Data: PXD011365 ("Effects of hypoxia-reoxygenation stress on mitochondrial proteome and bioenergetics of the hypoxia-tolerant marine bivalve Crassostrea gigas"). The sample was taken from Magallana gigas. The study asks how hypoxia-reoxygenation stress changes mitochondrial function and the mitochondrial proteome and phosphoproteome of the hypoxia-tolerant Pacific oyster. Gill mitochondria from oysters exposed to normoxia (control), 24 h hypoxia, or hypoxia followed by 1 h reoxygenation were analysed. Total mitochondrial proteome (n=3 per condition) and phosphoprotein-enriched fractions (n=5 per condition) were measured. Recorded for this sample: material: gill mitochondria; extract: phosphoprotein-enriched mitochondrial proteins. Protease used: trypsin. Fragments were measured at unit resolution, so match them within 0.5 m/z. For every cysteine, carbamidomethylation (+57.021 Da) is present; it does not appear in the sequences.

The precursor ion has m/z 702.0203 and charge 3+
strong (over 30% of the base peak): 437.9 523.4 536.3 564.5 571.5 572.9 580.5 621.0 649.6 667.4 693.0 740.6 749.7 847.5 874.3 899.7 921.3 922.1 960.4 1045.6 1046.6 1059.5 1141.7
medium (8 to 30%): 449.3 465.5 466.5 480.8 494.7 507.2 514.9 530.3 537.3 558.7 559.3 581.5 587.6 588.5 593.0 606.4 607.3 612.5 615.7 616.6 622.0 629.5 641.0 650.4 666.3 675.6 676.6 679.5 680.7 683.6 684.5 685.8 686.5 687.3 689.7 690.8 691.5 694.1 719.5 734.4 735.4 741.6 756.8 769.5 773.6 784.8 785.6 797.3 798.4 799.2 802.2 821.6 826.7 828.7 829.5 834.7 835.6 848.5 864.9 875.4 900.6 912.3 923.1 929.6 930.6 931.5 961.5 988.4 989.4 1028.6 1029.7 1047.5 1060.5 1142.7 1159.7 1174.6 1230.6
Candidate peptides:
- FGDEADVLIVGGGPAGLSAACK	0.99
Modified residues: only the fixed ones
Formula: C91H146N24O31S
Monoisotopic mass: 2103.0307 Da
Backbone bonds with an ion: 10 of 21
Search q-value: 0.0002
Residues whose order the peaks leave open: F1-V7, P14-G16, S18-A20, C21-K22
Ion assignments:
| m/z | ion |
|---|---|
| 536.3 | y5 |
| 649.6 | y6 |
| 874.3 | y9 |
| 437.9 | y9++ |
| 931.5 | y10 |
| 988.4 | y11 |
| 494.7 | y11++ |
| 1045.6 | y12 |
| 523.4 | y12++ |
| 572.9 | y13++ |
| 629.5 | y14++ |
| 734.4 | b7 |
| 847.5 | b8 |
| 960.4 | b9 |
| 1059.5 | b10 |
| 587.6 | b12++ |
| 1230.6 | b13 |
| 899.7 | b20++ |
| 449.3 | y4 or b4 |
| 828.7 | y18++ or b18++ |
| 537.3 | y5 isotope |
| 650.4 | y6 isotope |
| 848.5 | b8 isotope |
| 875.4 | y9 isotope |
| 961.5 | b9 isotope |
| 989.4 | y11 isotope |
| 1046.6 | y12 isotope |
| 1060.5 | b10 isotope |